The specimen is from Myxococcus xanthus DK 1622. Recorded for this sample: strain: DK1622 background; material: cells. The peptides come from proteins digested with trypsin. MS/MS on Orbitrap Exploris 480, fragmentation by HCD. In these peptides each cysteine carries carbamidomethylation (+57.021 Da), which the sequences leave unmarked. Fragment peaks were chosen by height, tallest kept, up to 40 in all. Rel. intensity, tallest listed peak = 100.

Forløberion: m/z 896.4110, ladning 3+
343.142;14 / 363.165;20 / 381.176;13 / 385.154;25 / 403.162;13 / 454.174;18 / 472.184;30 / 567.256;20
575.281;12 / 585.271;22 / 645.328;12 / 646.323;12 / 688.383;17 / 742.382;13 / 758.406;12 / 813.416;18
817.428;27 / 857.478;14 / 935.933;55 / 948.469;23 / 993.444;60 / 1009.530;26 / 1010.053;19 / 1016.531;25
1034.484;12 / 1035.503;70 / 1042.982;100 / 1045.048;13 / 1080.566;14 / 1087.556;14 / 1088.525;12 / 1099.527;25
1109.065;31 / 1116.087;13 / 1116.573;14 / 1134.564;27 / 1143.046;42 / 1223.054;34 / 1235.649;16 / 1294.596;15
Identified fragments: 1042.98 = y_19^2; 1035.50 = y_9; 993.44 = b_9; 1143.05 = y_21^2; 1223.05 = y_22^2; 472.18 = b_4-18; 1134.56 = y_10; 817.43 = y_7; 1099.53 = y_20^2; 385.15 = b_3-18; 948.47 = y_8; 585.27 = b_5-18; 688.38 = y_6; 1294.60 = y_11; 1116.57 = y_10-18; 403.16 = b_3; 1088.53 = b_10-18; 1034.48 = y_19-17^2
Interpretation: EICSIVDGPISAECVSMEADELIK with a sodium ion in place of a proton (+21.982 Da); the site is not settled
Reliability: about even